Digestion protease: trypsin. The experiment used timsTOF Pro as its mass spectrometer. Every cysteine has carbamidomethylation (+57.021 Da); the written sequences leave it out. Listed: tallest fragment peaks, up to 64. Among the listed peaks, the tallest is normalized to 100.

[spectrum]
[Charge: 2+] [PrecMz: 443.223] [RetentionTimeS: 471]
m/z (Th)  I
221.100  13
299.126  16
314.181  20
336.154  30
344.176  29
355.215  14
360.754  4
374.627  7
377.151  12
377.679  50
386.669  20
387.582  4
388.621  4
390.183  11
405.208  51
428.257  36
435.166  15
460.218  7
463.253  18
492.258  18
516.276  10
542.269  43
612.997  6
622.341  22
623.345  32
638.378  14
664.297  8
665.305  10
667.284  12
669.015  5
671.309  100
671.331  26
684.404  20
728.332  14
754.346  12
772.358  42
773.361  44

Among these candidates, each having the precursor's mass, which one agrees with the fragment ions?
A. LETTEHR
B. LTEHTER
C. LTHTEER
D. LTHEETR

B fits best. b and y ions with a match: 3 for A, 6 for B, 3 for C and 4 for D.

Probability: 0.98
Peaks accounted for: y5^2 (336.15), b3 (344.18), y6-H2O^2 (377.68), y3 (405.21), y4 (542.27), y5 (671.31), y6-H2O (754.35), y6 (772.36)